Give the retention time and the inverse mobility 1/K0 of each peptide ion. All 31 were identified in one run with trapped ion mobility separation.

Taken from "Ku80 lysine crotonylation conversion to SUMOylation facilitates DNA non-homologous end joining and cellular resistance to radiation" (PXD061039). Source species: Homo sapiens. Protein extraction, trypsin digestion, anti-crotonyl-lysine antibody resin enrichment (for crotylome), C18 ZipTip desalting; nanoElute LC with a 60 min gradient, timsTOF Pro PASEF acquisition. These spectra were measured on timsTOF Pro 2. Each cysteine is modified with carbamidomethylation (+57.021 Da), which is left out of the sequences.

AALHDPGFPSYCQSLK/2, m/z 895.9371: 31.5 min, 1/K0 1.120
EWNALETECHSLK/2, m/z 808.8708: 26.0 min, 1/K0 1.111
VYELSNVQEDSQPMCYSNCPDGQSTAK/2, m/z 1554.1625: 37.2 min, 1/K0 1.358
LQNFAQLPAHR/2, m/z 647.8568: 19.3 min, 1/K0 0.978
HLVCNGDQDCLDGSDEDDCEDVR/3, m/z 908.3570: 13.1 min, 1/K0 0.957
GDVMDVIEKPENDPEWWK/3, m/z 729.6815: 60.8 min, 1/K0 0.866
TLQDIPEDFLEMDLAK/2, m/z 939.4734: 79.5 min, 1/K0 1.160
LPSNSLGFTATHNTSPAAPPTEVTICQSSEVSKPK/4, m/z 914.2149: 39.8 min, 1/K0 1.131
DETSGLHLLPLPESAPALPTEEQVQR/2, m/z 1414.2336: 71.4 min, 1/K0 1.338
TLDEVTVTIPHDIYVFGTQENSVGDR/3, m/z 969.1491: 71.7 min, 1/K0 1.042
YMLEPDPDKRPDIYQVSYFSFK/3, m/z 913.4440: 61.2 min, 1/K0 0.992
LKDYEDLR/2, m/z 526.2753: 9.4 min, 1/K0 0.886
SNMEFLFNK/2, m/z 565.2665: 41.8 min, 1/K0 0.894
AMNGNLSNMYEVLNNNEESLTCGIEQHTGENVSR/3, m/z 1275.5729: 69.8 min, 1/K0 1.140
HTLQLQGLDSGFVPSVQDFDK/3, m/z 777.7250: 64.1 min, 1/K0 0.922
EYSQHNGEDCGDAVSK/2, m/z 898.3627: 4.3 min, 1/K0 1.087
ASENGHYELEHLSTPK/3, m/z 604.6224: 13.2 min, 1/K0 0.896
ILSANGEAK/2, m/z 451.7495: 4.7 min, 1/K0 0.855
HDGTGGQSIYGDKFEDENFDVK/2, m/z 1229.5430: 31.6 min, 1/K0 1.249
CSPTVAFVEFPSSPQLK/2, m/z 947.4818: 61.0 min, 1/K0 1.155
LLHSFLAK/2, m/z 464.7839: 18.3 min, 1/K0 0.852
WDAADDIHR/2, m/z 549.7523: 11.1 min, 1/K0 0.878
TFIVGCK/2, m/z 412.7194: 14.3 min, 1/K0 0.765
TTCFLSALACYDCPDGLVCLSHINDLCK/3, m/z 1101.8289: 79.8 min, 1/K0 1.091
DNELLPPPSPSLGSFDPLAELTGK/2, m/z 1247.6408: 85.3 min, 1/K0 1.307
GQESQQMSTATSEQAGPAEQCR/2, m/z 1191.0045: 9.9 min, 1/K0 1.214
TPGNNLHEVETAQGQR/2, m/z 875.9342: 7.6 min, 1/K0 1.073
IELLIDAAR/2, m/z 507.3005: 44.2 min, 1/K0 0.861
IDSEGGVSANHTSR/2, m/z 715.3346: 2.6 min, 1/K0 0.985
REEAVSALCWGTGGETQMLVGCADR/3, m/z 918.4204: 54.3 min, 1/K0 0.987
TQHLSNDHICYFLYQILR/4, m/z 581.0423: 66.7 min, 1/K0 0.842